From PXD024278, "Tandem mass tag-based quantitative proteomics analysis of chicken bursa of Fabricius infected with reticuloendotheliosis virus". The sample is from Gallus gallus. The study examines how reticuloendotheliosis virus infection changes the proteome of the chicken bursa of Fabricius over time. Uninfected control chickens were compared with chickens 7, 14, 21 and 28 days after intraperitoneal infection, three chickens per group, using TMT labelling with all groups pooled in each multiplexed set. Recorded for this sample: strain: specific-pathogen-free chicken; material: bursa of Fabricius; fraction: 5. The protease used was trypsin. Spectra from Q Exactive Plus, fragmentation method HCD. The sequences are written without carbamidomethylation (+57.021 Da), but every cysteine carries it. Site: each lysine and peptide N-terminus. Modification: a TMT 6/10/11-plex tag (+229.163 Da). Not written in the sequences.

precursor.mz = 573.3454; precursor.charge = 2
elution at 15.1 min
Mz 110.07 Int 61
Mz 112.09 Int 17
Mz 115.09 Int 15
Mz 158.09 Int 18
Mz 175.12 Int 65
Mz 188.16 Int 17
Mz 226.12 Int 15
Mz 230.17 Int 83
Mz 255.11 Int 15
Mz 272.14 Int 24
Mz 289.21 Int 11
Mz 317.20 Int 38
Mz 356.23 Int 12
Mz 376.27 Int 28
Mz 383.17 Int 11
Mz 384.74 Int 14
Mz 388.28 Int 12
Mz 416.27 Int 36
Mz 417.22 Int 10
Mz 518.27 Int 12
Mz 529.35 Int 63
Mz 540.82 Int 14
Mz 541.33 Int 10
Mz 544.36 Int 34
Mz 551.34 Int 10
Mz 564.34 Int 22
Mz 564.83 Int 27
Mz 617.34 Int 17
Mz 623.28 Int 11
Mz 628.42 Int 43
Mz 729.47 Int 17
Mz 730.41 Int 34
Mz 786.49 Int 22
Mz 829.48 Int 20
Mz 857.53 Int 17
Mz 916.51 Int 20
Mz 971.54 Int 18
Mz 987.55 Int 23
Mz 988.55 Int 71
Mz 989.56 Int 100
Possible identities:
  SVLVTGANR (0.99)
Mods: only the fixed ones
Calculated monoisotopic mass: 1144.6767 Da
Mass error: -0.4 ppm
Matched intensity: 55%
Cleavages seen: 8 of 8
Marked peaks:
ion	m/z
intact tag	230.17
y1	175.12
b3	529.35
b4	628.42
b1	317.20
b2	416.27
y7	730.41
precursor-NH3^2+	564.83
y2-NH3	272.14
b6	786.49
precursor-H2O^2+	564.34
y8	829.48
y1-NH3	158.09
b5	729.47
b7	857.53
y6	617.34
imm R-NH3	112.09
y5	518.27
a2	388.28
a1	289.21
y4	417.22